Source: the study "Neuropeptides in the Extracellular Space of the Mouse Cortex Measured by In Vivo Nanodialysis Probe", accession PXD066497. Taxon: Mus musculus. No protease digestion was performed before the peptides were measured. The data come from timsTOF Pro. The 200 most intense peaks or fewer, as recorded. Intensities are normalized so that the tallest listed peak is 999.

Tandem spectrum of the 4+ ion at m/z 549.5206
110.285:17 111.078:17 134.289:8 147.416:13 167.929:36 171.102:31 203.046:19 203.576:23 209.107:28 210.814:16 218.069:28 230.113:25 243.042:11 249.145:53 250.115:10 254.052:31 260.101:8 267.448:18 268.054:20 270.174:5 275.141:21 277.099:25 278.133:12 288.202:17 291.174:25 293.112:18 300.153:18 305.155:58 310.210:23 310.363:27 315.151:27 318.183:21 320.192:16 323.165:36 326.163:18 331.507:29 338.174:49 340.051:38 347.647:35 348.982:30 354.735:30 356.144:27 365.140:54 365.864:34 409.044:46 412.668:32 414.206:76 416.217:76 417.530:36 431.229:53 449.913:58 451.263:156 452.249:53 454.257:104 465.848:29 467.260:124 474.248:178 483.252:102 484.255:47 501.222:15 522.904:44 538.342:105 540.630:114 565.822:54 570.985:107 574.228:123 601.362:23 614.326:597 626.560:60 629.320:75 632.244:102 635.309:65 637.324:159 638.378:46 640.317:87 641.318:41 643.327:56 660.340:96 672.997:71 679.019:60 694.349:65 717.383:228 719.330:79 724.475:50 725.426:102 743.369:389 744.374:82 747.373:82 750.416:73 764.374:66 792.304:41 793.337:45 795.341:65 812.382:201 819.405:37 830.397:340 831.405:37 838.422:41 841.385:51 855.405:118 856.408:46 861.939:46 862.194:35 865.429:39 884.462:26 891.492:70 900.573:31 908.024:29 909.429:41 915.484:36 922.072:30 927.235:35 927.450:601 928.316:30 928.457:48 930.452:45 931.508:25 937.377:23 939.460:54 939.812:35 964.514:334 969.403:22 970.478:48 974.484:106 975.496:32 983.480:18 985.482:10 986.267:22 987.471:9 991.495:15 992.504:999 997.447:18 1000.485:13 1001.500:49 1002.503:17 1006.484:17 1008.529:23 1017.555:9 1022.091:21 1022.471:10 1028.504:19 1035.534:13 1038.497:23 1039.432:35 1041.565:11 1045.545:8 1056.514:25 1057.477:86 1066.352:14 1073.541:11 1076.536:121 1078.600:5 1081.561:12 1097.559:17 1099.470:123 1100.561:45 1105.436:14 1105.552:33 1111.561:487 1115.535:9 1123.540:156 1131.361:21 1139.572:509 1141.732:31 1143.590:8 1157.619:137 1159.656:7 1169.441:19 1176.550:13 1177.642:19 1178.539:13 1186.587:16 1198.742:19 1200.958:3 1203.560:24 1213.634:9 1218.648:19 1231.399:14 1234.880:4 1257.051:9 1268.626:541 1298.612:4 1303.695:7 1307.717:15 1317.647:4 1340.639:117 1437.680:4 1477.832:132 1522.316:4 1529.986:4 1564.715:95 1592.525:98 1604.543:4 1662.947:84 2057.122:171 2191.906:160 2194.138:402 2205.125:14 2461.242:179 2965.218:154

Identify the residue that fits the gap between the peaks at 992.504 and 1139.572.
For a gap of 147.068, the match is phenylalanine (F), with residue mass 147.068.

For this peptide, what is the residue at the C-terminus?
That is tyrosine (Y).

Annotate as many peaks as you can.
ion	m/z
y3+	451.26
y4+	614.33
y5+	743.37
y6+	830.40
y7+	927.45
y9+	1203.56
y10+	1340.64
b9+	992.50
b9+++	331.51
b10+	1139.57
b11+	1268.63
y6-H2O+	812.38
y7-H2O+	909.43
y8-H2O+	1038.50
b8-NH3+	838.42
b9-H2O+	974.48
b14-NH3+	1564.72
a9+	964.51
y5+ isotope	744.37
y6+ isotope	831.41
y7+ isotope	928.46
b9-H2O+ isotope	975.50

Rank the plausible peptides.
#1 (pyro)-QRAKVAMSHFEPSEYIRY | firm

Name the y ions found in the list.
y3, y4, y5, y6, y7, y9 and y10.

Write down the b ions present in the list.
b9, b10 and b11.

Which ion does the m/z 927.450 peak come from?
The peak at m/z 927.450 is y7+: the last 7 residues (PSEYIRY), charge 1+.

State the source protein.
Aconitate hydratase, mitochondrial (Aco2, Q99KI0), residues 28 to 45.